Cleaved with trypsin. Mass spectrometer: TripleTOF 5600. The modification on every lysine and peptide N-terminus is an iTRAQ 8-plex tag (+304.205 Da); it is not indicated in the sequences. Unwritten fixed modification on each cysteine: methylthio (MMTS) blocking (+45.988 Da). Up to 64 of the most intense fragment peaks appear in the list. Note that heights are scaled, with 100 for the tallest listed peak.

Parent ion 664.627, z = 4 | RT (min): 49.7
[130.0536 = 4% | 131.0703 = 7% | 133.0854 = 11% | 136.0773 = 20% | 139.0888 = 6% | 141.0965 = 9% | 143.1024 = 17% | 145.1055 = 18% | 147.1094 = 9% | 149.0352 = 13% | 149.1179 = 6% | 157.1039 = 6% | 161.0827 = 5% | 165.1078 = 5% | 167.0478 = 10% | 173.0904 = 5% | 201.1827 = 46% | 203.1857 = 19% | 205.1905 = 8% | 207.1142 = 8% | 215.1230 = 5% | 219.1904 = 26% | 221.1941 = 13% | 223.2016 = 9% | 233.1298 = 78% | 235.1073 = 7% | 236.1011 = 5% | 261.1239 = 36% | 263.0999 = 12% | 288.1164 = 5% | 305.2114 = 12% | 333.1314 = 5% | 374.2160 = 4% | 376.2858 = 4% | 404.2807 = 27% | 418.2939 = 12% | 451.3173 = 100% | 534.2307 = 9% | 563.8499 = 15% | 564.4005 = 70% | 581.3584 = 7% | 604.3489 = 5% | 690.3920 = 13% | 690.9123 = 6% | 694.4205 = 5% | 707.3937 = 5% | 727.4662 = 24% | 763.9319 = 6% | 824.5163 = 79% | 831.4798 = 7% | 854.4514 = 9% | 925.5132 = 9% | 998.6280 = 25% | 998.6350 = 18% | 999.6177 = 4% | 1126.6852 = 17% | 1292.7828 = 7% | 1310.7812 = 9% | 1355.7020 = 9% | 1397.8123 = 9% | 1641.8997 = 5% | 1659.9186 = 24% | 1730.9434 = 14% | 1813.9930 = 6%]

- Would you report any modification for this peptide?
  No reportable modification.

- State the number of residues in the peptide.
  A total of 18 residues.

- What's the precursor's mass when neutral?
  A neutral mass of 2654.479 Da follows from (m/z − 1.00728) × 4.

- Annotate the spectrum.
  451.32	y1
564.40	y2
727.47	y3
824.52	y4
404.28	b1
998.63	b6
1126.69	b7
563.85	b7++
1310.78	b9
1397.81	b10
1659.92	b12
1730.94	b13
1292.78	b9-H2O
690.39	b10-H2O++
763.93	b11-H2O++
1641.90	b12-H2O
1813.99	b14-H2O
376.29	a1
173.09	int. AT
207.11	int. SF-CO
233.13	int. PY-CO
235.11	int. SF
261.12	int. PY
288.12	int. DAT
136.08	imm(Y)
305.21	cleaved tag

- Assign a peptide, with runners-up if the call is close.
  #1 VIRPLDQPSSFDATPYIK [99%]